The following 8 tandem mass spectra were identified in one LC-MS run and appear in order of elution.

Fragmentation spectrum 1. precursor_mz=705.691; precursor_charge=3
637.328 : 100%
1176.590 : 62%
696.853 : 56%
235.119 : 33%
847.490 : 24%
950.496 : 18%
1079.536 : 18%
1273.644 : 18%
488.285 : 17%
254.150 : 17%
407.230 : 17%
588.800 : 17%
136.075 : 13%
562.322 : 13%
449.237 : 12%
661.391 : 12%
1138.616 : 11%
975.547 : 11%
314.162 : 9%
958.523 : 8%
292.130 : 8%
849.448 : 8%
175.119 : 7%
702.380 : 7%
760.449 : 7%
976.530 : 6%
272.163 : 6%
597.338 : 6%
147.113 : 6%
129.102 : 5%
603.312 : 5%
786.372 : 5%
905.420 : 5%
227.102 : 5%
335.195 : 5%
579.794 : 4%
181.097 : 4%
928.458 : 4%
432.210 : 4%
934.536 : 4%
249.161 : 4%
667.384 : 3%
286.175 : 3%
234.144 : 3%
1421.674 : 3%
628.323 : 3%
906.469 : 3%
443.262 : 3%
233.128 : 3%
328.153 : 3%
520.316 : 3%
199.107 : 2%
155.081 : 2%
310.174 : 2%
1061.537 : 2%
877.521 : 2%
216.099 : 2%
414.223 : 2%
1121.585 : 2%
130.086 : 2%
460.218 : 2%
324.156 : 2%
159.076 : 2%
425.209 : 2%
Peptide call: KKGEPGPPDC(+57.02)DGPLFLPYK
P(correct): 0.90
PTMs: carbamidomethylation on C10
Theoretical neutral mass: 2114.0507 Da
Peak labels:
- 407.23: y3
- 136.08: immonium Y
- 597.34: b6
- 147.11: y1
- 129.10: b2++
- 934.54: y8
- 667.38: y5
- 1421.67: y12
- 906.47: b9
- 443.26: b4
- 520.32: y4
- 310.17: y2
- 877.52: y7
- 130.09: y1-NH3
Likely also present: ASIYQSVVINTSK, 2+, precursor 705.39. Ions: b2 159.08, y2 234.14, b3 272.16, y3 335.20, y4 449.24, y5 562.32, y6 661.39, y8 847.49, y9 975.55, y10 1138.62

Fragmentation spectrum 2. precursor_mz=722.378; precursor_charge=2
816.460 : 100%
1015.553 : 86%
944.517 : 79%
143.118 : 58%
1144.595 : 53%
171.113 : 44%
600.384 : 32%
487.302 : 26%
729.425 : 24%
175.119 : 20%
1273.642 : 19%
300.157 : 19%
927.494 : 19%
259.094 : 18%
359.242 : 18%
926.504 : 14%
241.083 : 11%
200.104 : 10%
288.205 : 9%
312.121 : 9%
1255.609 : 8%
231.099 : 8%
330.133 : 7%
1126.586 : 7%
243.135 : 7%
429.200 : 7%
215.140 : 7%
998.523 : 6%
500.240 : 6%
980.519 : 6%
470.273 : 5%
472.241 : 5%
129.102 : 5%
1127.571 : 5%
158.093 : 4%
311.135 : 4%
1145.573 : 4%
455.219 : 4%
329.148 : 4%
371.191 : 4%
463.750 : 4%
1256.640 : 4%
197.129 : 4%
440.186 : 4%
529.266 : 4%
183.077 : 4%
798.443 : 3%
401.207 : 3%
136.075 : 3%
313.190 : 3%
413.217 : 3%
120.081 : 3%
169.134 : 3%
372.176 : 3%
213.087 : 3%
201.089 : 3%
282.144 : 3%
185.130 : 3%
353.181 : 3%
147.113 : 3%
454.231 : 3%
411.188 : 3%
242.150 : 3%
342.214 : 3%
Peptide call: GLEEAQSEIQALR
P(correct): 0.99
PTMs: none
Theoretical neutral mass: 1442.7365 Da
Peak labels:
- 816.46: y7
- 1015.55: y9
- 944.52: y8
- 143.12: a2
- 1144.60: y10
- 171.11: b2
- 600.38: y5
- 487.30: y4
- 729.43: y6
- 175.12: y1
- 1273.64: y11
- 300.16: b3
- 927.49: y8-NH3
- 259.09: internal-EE
- 359.24: y3
- 926.50: y8-H2O
- 241.08: internal-EE-H2O
- 200.10: internal-AQ
- 288.21: y2
- 312.12: internal-EEA-H2O
- 231.10: internal-EE-CO
- 330.13: internal-EEA
- 1126.59: y10-H2O
- 243.14: internal-LE
- 429.20: b4
- 215.14: internal-LE-CO
- 998.52: y9-NH3
- 500.24: b5
- 470.27: y4-NH3
- 472.24: a5
- 1127.57: y10-NH3
- 158.09: y1-NH3
- 311.14: internal-EAQ-H2O
- 329.15: internal-EAQ
- 371.19: internal-EIQ
- 183.08: internal-EA-H2O
- 798.44: y7-H2O
- 401.21: a4
- 313.19: internal-IQA
- 372.18: internal-LEE
- 201.09: internal-EA
- 282.14: b3-H2O
- 185.13: internal-AL
- 353.18: internal-EIQ-H2O
- 411.19: b4-H2O
- 242.15: internal-IQ
- 342.21: y3-NH3

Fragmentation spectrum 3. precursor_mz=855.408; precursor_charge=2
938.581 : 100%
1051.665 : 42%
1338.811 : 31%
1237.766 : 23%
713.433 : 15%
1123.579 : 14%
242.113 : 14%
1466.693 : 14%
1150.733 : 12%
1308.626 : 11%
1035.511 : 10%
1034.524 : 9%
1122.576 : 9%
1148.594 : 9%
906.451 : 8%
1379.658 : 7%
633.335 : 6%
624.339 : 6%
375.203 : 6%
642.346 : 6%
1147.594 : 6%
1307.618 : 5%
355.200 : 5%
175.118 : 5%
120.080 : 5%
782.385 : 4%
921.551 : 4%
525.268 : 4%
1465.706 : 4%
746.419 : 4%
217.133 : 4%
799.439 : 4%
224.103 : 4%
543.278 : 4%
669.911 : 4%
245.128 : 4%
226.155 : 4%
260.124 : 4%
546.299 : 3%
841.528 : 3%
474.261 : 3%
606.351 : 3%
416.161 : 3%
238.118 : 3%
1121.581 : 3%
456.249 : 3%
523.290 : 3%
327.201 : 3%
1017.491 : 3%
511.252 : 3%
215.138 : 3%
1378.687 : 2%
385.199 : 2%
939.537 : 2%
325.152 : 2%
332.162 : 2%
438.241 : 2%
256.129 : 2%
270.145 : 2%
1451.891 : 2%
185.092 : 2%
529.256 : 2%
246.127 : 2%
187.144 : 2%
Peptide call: FPSAC(+57.02)LQC(+57.02)LSGSNIR
P(correct): 0.90
PTMs: carbamidomethylation on C5 and carbamidomethylation on C8
Theoretical neutral mass: 1708.8025 Da
Peak labels:
- 1034.52: y9
- 906.45: y8
- 633.34: y6
- 1147.59: y10
- 1307.62: y11
- 175.12: y1
- 120.08: immonium F
- 1465.71: y13
- 746.42: y7
- 217.13: a2
- 245.13: b2
- 546.30: y5
- 1017.49: y9-NH3
- 332.16: b3

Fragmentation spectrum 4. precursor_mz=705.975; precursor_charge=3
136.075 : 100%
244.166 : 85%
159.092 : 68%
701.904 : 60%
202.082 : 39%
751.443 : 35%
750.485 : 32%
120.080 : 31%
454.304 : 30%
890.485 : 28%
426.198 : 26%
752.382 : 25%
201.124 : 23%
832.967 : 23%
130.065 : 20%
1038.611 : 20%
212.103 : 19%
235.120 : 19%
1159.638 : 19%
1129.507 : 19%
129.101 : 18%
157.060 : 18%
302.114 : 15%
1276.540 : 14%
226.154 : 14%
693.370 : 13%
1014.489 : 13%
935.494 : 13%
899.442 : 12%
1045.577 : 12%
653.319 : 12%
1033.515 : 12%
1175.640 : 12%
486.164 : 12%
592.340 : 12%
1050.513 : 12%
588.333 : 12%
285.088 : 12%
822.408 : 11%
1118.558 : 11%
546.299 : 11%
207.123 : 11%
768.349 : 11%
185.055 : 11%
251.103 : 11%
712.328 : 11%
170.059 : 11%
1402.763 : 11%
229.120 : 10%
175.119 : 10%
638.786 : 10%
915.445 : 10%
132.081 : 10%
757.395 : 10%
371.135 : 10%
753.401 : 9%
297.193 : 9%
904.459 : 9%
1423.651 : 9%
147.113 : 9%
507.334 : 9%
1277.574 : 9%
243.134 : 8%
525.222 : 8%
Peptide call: ESYGQQFFDDFC(+57.02)STTKR
P(correct): 0.90
PTMs: carbamidomethylation on C12
Theoretical neutral mass: 2114.9004 Da
Peak labels:
- 136.08: immonium Y
- 120.08: immonium F
- 752.38: y6
- 1129.51: y9
- 1276.54: y10
- 899.44: y7
- 592.34: y5
- 712.33: y11++
- 175.12: y1
- 638.79: y10++
- 1423.65: y11

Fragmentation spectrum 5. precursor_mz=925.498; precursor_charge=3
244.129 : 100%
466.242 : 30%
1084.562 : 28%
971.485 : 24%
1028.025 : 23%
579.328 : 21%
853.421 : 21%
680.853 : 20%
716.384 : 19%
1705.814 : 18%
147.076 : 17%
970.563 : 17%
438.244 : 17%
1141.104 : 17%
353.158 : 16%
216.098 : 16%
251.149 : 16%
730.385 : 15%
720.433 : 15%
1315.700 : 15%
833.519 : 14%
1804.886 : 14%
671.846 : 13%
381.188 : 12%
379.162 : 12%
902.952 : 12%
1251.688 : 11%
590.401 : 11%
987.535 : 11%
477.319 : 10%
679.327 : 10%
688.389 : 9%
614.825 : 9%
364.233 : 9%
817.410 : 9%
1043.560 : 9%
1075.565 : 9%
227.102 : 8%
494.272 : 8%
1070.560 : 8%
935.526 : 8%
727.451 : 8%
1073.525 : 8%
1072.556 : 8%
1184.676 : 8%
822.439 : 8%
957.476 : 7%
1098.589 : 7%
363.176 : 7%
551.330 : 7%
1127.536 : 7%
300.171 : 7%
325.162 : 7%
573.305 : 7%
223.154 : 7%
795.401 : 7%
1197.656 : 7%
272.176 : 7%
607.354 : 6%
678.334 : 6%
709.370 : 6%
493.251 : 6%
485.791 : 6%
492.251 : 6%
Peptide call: GGTHLLHTGLTGTNVMDVHLLILHPQ
P(correct): 0.99
PTMs: none
Theoretical neutral mass: 2773.4698 Da
Peak labels:
- 244.13: y2
- 466.24: b5
- 1084.56: b21++
- 971.49: b19++
- 1028.03: b20++
- 579.33: b6
- 853.42: b17++
- 680.85: b14++
- 716.38: b7
- 1705.81: b17
- 147.08: y1
- 438.24: a5
- 1141.10: b22++
- 353.16: b4
- 216.10: b3
- 251.15: internal-HL
- 730.39: b15++
- 720.43: y6
- 1315.70: y11
- 833.52: y7
- 1804.89: b18
- 671.85: b14-H2O++
- 381.19: y3
- 902.95: b18++
- 987.54: b10
- 477.32: internal-HLLI
- 688.39: a7
- 614.83: b13-H2O++
- 364.23: internal-HLL
- 1075.57: b21-H2O++
- 227.10: y2-NH3
- 494.27: y4
- 1070.56: b11-H2O
- 1184.68: y10
- 1098.59: y20++
- 363.18: y3-H2O
- 551.33: a6
- 325.16: a4
- 573.31: b12++
- 223.15: internal-HL-CO
- 1197.66: b23++
- 607.35: y5
- 485.79: y8++

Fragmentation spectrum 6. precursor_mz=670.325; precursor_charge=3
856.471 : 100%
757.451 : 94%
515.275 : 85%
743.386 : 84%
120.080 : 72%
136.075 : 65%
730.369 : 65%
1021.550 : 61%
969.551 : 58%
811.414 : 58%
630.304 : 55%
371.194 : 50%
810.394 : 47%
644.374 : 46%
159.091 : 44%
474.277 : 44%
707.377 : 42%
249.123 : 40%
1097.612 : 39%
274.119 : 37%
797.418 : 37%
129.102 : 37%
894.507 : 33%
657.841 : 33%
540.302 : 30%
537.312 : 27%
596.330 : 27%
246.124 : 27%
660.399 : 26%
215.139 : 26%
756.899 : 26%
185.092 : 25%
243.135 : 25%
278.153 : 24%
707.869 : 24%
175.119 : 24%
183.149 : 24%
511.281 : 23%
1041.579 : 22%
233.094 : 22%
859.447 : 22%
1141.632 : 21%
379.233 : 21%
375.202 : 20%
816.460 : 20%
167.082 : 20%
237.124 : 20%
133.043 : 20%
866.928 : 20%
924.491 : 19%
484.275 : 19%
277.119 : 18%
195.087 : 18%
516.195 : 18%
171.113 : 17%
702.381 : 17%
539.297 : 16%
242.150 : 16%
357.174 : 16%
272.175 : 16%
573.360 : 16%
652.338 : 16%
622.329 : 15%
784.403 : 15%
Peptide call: EFLC(+57.02)SEAMFHLGIPTTR
P(correct): 0.99
PTMs: carbamidomethylation on C4
Theoretical neutral mass: 2007.9547 Da
Peak labels:
- 757.45: y7
- 120.08: immonium F
- 730.37: y13++
- 810.39: y14++
- 644.37: y6
- 249.12: a2
- 894.51: y8
- 175.12: y1
- 1041.58: y9
- 379.23: y7++
- 133.04: immonium C(cam)
- 866.93: y15++
- 277.12: b2
- 622.33: y11++

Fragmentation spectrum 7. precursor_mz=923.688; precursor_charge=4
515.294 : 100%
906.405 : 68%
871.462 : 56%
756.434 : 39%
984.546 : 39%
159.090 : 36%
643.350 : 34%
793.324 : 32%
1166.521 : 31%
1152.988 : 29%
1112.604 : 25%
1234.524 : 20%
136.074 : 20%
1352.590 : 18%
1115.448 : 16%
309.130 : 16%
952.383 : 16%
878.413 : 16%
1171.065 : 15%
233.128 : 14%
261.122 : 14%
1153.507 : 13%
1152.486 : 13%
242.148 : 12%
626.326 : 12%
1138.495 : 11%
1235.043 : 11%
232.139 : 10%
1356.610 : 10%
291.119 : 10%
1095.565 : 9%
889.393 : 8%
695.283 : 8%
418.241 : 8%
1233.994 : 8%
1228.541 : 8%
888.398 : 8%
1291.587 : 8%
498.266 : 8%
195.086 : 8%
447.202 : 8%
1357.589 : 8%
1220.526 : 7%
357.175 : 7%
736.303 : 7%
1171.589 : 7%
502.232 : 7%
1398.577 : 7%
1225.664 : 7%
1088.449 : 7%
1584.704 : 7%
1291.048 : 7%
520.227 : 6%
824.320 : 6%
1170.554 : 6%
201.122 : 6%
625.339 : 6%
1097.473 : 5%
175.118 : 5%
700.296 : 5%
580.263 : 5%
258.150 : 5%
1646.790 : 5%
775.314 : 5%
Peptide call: HGNPNSEGLPYWPVMDHDEQYLQLDIQPSVGR
P(correct): 0.99
PTMs: none
Theoretical neutral mass: 3690.7161 Da
Peak labels:
- 515.29: y5
- 906.41: b9
- 871.46: y8
- 756.43: y7
- 984.55: y9
- 159.09: immonium W
- 643.35: y6
- 793.32: b8
- 1166.52: b11
- 1152.99: b20++ iso1
- 1112.60: y10
- 136.07: immonium Y
- 1352.59: b12
- 309.13: b3
- 878.41: a9
- 1171.07: y20++ iso1
- 233.13: internal-PY-CO
- 261.12: internal-PY
- 1152.49: b20++
- 242.15: internal-LQ
- 626.33: y6-NH3
- 232.14: y2
- 291.12: b3-H2O
- 1095.57: y10-NH3
- 695.28: internal-PVMDHD
- 418.24: y4
- 888.40: b9-H2O
- 498.27: y5-NH3
- 195.09: b2
- 447.20: internal-PYW
- 357.18: internal-QLD
- 736.30: b7
- 502.23: b10++
- 1088.45: b19++
- 520.23: b5
- 1170.55: y20++
- 625.34: y6-H2O
- 175.12: y1
- 258.15: y5++
- 775.31: b8-H2O

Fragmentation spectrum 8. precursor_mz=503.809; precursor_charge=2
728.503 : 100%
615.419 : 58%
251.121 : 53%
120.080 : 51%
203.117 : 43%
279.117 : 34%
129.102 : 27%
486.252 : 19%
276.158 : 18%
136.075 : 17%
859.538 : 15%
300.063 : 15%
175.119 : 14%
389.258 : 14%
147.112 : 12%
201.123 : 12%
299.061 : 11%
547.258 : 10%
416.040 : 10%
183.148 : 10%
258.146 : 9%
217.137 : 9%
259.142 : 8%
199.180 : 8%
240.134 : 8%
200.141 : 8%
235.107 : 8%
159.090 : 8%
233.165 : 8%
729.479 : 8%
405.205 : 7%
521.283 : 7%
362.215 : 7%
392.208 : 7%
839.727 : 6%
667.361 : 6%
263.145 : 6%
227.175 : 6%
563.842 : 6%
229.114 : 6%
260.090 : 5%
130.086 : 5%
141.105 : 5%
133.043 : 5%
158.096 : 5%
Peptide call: FMILLLTR
P(correct): 0.98
PTMs: none
Theoretical neutral mass: 1005.6045 Da
Peak labels:
- 728.50: y6
- 615.42: y5
- 251.12: a2
- 120.08: immonium F
- 279.12: b2
- 859.54: y7
- 175.12: y1
- 389.26: y3
- 259.14: y2-NH3
- 199.18: internal-IL-CO
- 392.21: b3
- 227.18: internal-IL

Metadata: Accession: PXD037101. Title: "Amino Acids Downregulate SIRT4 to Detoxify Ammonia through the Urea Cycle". The sample is from Mus musculus. Recorded for this sample: material: liver; extract: carbamyl-lysine peptide immunoenrichment. Peptides were generated by digestion with trypsin. The instrument in this experiment was Orbitrap Fusion Lumos; ions were fragmented by HCD.